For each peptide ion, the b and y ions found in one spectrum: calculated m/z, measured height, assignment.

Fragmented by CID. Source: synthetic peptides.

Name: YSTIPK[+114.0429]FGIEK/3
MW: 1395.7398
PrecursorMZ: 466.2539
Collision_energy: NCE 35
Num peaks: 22
147.113 10 y1
223.634 29 y4^2
251.103 32 b2
276.155 12 y2
297.168 10 y5^2
352.150 14 b3
389.239 20 y3
402.716 10 b6^2
418.237 26 y6^2
446.261 57 y4
466.764 2 y7^2
476.250 1 b7^2
523.306 16 y8^2
561.303 3 b9^2
562.287 6 b5
573.830 75 y9^2
593.329 100 y5
617.346 48 y10^2
625.824 4 b10^2
804.425 7 b6
835.467 5 y6
932.520 19 y7

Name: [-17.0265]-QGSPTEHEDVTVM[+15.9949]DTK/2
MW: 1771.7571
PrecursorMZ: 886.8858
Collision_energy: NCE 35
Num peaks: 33
248.160 7 y2
353.146 1 b4
363.187 9 y3
454.193 8 b5
462.721 4 y8^2
482.686 2 b9^2
510.223 32 y4
583.236 8 b6
595.772 27 y10^2
609.291 22 y5
632.278 1 b12^2
660.293 8 y11^2
705.796 2 b13^2
710.339 69 y6
720.295 51 b7
759.343 47 y13^2
802.859 12 y14^2
809.407 50 y7
813.833 9 b15^2
831.370 4 y15^2
849.337 51 b8
924.434 42 y8
964.364 85 b9
1053.477 51 y9
1063.433 100 b10
1164.480 21 b11
1190.536 68 y10
1263.549 31 b12
1319.578 12 y11
1410.584 20 b13
1420.626 3 y12
1525.611 88 b14
1626.659 10 b15

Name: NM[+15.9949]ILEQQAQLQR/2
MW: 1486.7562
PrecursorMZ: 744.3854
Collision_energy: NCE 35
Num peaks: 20
262.086 37 b2
303.178 32 y2
375.170 54 b3
416.262 80 y3
488.254 34 b4
544.320 82 y4
557.304 1 y9^2
613.846 8 y10^2
615.357 74 y5
617.296 34 b5
687.364 5 y11^2
871.474 76 y7
873.413 36 b7
944.451 42 b8
1000.517 100 y8
1072.509 48 b9
1113.601 75 y9
1185.593 36 b10
1226.685 42 y10
1313.652 35 b11

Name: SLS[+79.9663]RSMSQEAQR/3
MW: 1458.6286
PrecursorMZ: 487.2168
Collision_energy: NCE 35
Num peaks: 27
175.119 18 y1
201.123 18 b2
252.132 2 y4^2
262.615 11 b4^2
303.178 22 y2
316.162 25 y5^2
359.678 41 y6^2
368.122 3 b3
371.651 11 b6^2
374.215 100 y3
415.167 14 b7^2
425.198 52 y7^2
468.714 35 y8^2
503.257 97 y4
524.223 5 b4
543.718 30 b9^2
546.764 7 y9^2
579.236 10 b10^2
611.255 10 b5
630.264 77 y10^2
631.316 50 y5
643.266 6 b11^2
686.806 5 y11^2
718.348 29 y6
742.295 15 b6
829.327 6 b7
957.386 2 b8

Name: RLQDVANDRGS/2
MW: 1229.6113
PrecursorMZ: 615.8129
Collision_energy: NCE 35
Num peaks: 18
270.192 1 b2
319.172 30 y3
398.251 5 b3
399.217 3 b7^2
417.191 2 y8^2
434.199 2 y4
513.278 100 b4
534.781 27 b9^2
537.762 1 y10^2
548.242 2 y5
563.292 9 b10^2
683.383 8 b6
718.348 82 y7
797.426 6 b7
833.375 5 y8
912.453 36 b8
961.433 2 y9
1074.517 5 y10

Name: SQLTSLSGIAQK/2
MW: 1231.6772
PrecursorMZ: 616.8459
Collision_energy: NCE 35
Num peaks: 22
216.098 40 b2
275.171 7 y2
329.182 30 b3
346.208 56 y3
402.235 1 y8^2
430.230 22 b4
459.293 11 y4
509.301 9 y10^2
516.314 63 y5
517.262 19 b5
573.330 1 y11^2
603.346 78 y6
630.346 18 b6
716.430 32 y7
717.378 31 b7
774.399 5 b8
803.462 67 y8
887.483 43 b9
904.510 100 y9
958.520 11 b10
1017.594 90 y10
1086.579 22 b11

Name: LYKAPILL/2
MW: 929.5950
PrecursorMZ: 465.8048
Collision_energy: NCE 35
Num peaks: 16
132.102 3 y1
245.186 29 y2
277.155 23 b2
343.715 6 b6^2
358.270 1 y3
400.257 100 b7^2
405.250 7 b3
409.263 6 y7^2
455.323 8 y4
476.287 5 b4
526.360 13 y5
573.340 2 b5
654.455 75 y6
686.424 55 b6
799.508 67 b7
817.518 11 y7

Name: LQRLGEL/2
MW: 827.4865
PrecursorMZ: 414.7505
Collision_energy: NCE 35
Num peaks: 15
132.102 17 y1
242.150 34 b2
256.171 2 b4^2
261.145 4 y2
284.682 6 b5^2
318.166 9 y3
349.203 67 b6^2
358.208 13 y6^2
398.251 41 b3
431.250 17 y4
511.335 27 b4
568.357 19 b5
587.351 100 y5
697.399 78 b6
715.410 32 y6